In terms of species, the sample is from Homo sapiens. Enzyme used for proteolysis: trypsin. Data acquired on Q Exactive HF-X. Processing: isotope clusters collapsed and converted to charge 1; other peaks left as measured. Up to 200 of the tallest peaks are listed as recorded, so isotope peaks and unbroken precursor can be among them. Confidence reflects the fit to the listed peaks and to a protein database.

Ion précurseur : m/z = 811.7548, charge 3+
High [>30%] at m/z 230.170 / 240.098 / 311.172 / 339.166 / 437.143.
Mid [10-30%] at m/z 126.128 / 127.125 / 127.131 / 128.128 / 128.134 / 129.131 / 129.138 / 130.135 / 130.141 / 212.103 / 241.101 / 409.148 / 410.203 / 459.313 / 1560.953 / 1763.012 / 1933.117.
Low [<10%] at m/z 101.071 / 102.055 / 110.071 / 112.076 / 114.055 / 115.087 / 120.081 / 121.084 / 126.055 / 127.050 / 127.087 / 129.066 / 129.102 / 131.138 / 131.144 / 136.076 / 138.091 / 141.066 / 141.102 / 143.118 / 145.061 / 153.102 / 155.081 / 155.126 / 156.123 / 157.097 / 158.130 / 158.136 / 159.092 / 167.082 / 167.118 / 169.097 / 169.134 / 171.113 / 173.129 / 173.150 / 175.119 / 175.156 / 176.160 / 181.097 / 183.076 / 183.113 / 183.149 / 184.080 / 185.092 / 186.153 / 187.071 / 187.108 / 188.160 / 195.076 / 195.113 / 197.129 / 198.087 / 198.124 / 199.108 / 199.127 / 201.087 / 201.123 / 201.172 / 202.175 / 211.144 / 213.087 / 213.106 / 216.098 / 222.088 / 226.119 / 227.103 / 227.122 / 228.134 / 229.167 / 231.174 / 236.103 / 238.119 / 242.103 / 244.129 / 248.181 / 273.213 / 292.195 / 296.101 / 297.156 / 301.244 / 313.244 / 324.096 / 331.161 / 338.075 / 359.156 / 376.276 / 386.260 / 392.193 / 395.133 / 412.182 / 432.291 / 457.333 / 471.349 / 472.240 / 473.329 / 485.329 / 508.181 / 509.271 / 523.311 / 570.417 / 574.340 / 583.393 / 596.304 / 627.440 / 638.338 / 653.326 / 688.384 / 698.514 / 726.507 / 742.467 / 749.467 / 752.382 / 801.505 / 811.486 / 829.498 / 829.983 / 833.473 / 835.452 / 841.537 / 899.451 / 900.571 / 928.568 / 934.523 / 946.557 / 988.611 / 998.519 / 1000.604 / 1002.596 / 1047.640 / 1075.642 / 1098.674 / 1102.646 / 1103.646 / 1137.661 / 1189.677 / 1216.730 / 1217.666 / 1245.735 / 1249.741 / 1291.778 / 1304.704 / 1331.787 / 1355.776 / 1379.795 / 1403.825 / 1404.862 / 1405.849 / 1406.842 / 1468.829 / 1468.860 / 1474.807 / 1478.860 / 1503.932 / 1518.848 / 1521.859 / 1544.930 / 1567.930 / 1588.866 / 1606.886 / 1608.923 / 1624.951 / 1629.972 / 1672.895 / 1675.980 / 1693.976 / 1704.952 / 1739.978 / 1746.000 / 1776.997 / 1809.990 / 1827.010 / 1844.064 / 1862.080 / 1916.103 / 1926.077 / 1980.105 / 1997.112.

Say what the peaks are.
376.28 is y1+, 523.31 is y2+, 638.34 is y3+, 752.38 is y4+, 899.45 is y5+, 998.52 is y6+, 1355.78 is y7+, 1468.86 is y8+, 1567.93 is y9+, 1624.95 is y10+, 1739.98 is y11+, 1827.01 is y12+, 1926.08 is y13+, 1997.11 is y14+, 114.06 is b1+, 338.08 is b3+, 437.14 is b4+, 508.18 is b5+, 459.31 is y2-CH4SO+, 574.34 is y3-CH4SO+, 688.38 is y4-CH4SO+, 835.45 is y5-CH4SO+, 934.52 is y6-CH4SO+, 1291.78 is y7-CH4SO+, 1404.86 is y8-CH4SO+, 1503.93 is y9-CH4SO+, 1560.95 is y10-CH4SO+, 1675.98 is y11-CH4SO+, 1763.01 is y12-CH4SO+, 1809.99 is y12-NH3+, 1862.08 is y13-CH4SO+, 1933.12 is y14-CH4SO+, 1980.11 is y14-NH3+, 183.08 is b2-H3PO4+, 240.10 is b3-H3PO4+, 339.17 is b4-H3PO4+, 410.20 is b5-H3PO4+, 509.27 is b6-H3PO4+, 596.30 is b7-H3PO4+, 409.15 is a4+, 129.10 is internal GV-CO, 143.12 is internal VA-CO, 157.10 is internal GV, 169.10 is internal VS-H2O, 171.11 is internal VA, 187.11 is internal VS, 228.13 is internal GVA, 324.10 is internal S[+79.9663]GV, 359.16 is internal VSDG, 395.13 is internal S[+79.9663]GVA, 457.33 is internal K[+229.1629]V, 471.35 is internal IK[+229.1629], 570.42 is internal VIK[+229.1629], 627.44 is internal GVIK[+229.1629], 120.08 is Imm-F, 230.17 is tag ion, 126.13 is tag reporter, 127.13 is tag reporter, 127.13 is tag reporter, 128.13 is tag reporter, 128.13 is tag reporter, 129.13 is tag reporter, 129.14 is tag reporter, 130.14 is tag reporter, 130.14 is tag reporter, 131.14 is tag reporter, 131.14 is tag reporter, 121.08 is Imm-F M+1, 184.08 is b2-H3PO4+ M+1, 231.17 is tag ion M+1, 241.10 is b3-H3PO4+ M+1, 242.10 is b3-H3PO4+ M+2

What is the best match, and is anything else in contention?
[+42.0106]-AS[+79.9663]GVAVSDGVIK[+229.1629]VFNDM[+15.9949]K[+229.1629]
How sure: high

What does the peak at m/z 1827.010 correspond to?
m/z 1827.010 is identified as y12+, representing the last 12 residues (SDGVIKVFNDMK), charge 1+.

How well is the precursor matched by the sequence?
With a calculated m/z of 811.7549, the error comes to -0.1 ppm.